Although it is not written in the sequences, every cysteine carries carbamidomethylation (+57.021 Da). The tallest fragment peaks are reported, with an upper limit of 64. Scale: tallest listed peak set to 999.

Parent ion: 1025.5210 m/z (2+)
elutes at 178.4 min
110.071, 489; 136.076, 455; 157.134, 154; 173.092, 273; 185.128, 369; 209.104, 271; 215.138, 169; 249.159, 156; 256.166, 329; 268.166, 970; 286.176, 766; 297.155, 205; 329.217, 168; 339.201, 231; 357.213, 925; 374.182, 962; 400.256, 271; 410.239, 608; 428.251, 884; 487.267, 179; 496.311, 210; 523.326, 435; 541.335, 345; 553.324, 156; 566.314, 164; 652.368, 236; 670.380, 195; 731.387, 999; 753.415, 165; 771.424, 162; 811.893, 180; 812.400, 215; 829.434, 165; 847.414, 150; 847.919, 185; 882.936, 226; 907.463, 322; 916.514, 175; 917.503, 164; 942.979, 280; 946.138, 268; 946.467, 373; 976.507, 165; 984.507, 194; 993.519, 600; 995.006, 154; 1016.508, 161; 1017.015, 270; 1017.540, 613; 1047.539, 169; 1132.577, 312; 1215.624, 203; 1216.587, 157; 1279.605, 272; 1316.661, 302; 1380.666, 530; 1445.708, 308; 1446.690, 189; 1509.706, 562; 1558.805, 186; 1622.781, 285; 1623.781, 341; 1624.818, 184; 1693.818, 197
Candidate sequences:
#1 ATLAALETM[+15.9949]DTGKPFLHAF (confident, 99%)
Elemental formula: C93H144N22O28S
Precursor error: +1.6 ppm
Explained intensity: 81%
Cleavages seen: 15 of 18
Protein: Retinaldehyde dehydrogenase 3 (ALDH1A3, P47895)
Species: Homo sapiens
Observed mass: 2049.027 Da
Explained peaks:
110.071, 489 imm. H; 136.076, 455 ?; 157.134, 154 internal LA-CO; 173.092, 273 b2; 185.128, 369 internal LA; 209.104, 271 internal HA; 215.138, 169 internal TL; 249.159, 156 ?; 256.166, 329 internal LAA; 268.166, 970 b3-H2O; 286.176, 766 b3; 297.155, 205 ?; 329.217, 168 a4; 339.201, 231 b4-H2O; 357.213, 925 b4; 374.182, 962 y3; 400.256, 271 a5; 410.239, 608 b5-H2O; 428.251, 884 b5; 487.267, 179 y4; 496.311, 210 ?; 523.326, 435 b6-H2O; 541.335, 345 b6; 553.324, 156 ?; 566.314, 164 ?; 652.368, 236 b7-H2O; 670.380, 195 b7; 731.387, 999 y6; 753.415, 165 b8-H2O; 771.424, 162 b8; 811.893, 180 y14 2+; 812.400, 215 y14 2+ 13C; 829.434, 165 ?; 847.414, 150 y15 2+; 847.919, 185 y15 2+ 13C; 882.936, 226 y16 2+; 907.463, 322 b17 2+; 916.514, 175 y8; 917.503, 164 ?; 942.979, 280 b18 2+; 946.138, 268 ?; 946.467, 373 ?; 976.507, 165 ?; 984.507, 194 ?; 993.519, 600 parent-CH4SO 2+; 995.006, 154 ?; 1016.508, 161 parent-H2O 2+; 1017.015, 270 parent-NH3 2+; 1017.540, 613 y9; 1047.539, 169 ?; 1132.577, 312 y10; 1215.624, 203 ?; 1216.587, 157 ?; 1279.605, 272 y11; 1316.661, 302 y12-CH4SO; 1380.666, 530 y12; 1445.708, 308 y13-CH4SO; 1446.690, 189 ?; 1509.706, 562 y13; 1558.805, 186 ?; 1622.781, 285 y14; 1623.781, 341 y14 13C; 1624.818, 184 ?; 1693.818, 197 y15

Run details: Sample from Homo sapiens. Sample conditions: material: prostate tissue (FFPE); method: Super-SILAC spike-in, Q Exactive; extract: whole cell protein extract, FASP, SAX fractionated. Dissociation method: HCD.